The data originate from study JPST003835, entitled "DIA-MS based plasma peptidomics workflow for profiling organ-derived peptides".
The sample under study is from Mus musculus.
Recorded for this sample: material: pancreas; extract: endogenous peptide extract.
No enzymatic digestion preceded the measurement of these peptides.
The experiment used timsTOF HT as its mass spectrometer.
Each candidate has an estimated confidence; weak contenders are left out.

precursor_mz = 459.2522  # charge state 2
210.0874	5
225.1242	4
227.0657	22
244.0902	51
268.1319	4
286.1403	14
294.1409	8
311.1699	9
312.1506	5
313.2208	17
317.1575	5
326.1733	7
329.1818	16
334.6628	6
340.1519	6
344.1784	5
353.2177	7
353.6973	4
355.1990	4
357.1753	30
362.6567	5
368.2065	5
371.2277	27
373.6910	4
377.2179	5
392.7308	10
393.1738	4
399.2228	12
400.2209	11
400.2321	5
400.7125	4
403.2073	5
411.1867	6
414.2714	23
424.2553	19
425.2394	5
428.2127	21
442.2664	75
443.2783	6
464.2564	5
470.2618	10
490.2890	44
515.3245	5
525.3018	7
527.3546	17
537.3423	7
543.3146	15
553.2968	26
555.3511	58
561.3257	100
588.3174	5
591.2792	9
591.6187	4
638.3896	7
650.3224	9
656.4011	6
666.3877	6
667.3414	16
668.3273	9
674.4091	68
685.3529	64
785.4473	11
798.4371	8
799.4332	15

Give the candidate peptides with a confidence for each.
DQLAKELT
How sure: 0.99
Could also be: none

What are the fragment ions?
227.0657: b(2)-NH3
244.0902: b(2)
329.1818: a(3)
334.6628: b(6)-NH3²⁺
340.1519: b(3)-NH3
344.1784: y(3)-H2O
353.2177: internal KEL-H2O
357.1753: b(3)
371.2277: internal KEL
392.7308: y(7)-H2O²⁺
400.2209: a(4)
411.1867: b(4)-NH3
428.2127: b(4)
442.2664: internal LAKE
490.2890: y(4)
543.3146: y(5)-H2O
561.3257: y(5)
656.4011: y(6)-H2O
667.3414: b(6)-H2O
668.3273: b(6)-NH3
674.4091: y(6)
685.3529: b(6)
785.4473: y(7)-NH3
798.4371: b(7)

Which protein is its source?
Chromogranin-A (Chga, P26339), residues 362 to 369.